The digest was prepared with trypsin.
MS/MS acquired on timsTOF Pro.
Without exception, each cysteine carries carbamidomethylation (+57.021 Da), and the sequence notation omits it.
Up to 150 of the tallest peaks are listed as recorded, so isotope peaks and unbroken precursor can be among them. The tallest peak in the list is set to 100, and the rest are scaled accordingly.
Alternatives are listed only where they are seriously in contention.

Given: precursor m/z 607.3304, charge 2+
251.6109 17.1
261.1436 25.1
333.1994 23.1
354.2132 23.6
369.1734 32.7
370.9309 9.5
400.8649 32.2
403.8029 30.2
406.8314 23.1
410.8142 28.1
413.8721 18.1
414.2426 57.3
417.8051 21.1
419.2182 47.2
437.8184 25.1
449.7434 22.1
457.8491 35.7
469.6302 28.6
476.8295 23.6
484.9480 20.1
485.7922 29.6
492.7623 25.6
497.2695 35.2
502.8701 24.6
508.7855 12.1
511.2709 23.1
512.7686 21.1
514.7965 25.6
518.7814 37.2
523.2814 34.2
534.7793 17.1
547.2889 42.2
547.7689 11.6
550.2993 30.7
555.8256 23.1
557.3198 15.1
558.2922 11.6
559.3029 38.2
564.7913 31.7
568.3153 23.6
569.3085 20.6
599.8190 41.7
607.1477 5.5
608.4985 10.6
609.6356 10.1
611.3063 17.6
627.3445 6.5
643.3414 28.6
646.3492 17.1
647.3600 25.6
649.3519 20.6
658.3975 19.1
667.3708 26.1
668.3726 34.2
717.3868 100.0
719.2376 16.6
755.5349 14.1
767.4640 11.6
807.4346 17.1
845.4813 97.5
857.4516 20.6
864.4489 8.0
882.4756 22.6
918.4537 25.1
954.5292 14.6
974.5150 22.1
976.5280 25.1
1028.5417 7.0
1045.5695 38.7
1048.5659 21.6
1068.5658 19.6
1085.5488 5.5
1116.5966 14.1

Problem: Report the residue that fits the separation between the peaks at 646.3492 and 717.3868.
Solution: Measured gap 71.0376 versus residue mass 71.0371: a match to alanine (A).

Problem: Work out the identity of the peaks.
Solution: {"369.1734": "b4", "414.2426": "y9-H2O^2", "419.2182": "y5", "497.2695": "b5", "523.2814": "y11^2", "547.2889": "y6", "550.2993": "b6-H2O", "568.3153": "b6", "646.3492": "y7", "649.3519": "b7-H2O", "667.3708": "b7", "717.3868": "y8", "845.4813": "y9", "864.4489": "b9-H2O", "882.4756": "b9", "974.5150": "y10", "1028.5417": "y11-NH3", "1045.5695": "y11", "1116.5966": "y12"}

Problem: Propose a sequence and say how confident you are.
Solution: PAAEKAVQSAGGK
Est. probability: 99%
Other contenders: none close

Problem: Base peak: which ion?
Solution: The peak at m/z 717.3868 is assigned to y8, which represents the last 8 residues (AVQSAGGK), charge 1+.

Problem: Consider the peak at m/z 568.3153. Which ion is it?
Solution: At m/z 568.3153 the ion is b6, which denotes the first 6 residues (PAAEKA), charge 1+.

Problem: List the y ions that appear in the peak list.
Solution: y5, y6, y7, y8, y9, y10, y11 and y12.

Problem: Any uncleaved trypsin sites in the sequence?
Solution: Missed sites: 1, after K5.